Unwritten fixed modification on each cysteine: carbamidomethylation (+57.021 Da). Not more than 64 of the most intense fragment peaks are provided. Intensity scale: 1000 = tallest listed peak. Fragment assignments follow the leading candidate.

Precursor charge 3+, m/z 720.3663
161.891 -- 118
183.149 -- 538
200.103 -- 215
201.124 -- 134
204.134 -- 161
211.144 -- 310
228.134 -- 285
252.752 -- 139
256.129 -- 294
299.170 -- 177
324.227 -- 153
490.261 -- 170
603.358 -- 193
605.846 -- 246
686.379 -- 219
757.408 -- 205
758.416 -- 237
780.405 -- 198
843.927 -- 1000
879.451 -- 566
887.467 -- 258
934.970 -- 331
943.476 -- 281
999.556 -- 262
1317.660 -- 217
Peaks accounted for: 204.134 y2 +GK | 757.408 y7 | 1317.660 y12 | 843.927 y16^2 | 879.451 y17^2 +A | 943.476 y18^2 +Q | 934.970 y18-17^2 | 256.129 b3-18 | 200.103 int(QA) | 228.134 int(VQ) | 299.170 int(VQA)
Proposed sequence: SSVQAGAQLGQEFVNGRPEGK - very likely
Mods: none
Chemical formula: C91H147N29O32
Monoisotopic mass: 2158.0767 Da
Error: +0.2 ppm
Explained intensity: 54%
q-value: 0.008
Order not shown by the fragments: S1-V3, G6-L9, G10-V14, N15-E19, G20-K21

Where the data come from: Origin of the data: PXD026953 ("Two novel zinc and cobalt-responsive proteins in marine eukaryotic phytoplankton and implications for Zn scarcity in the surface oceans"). Experimental condition: organism: Thalassiosira pseudonana; strain: CCMP1335; material: whole cells; treatment: zinc added (no cobalt); time: log phase; medium: EDTA-buffered trace metal seawater medium. The proteins had been digested by trypsin. Measurements were performed with Q Exactive as the instrument.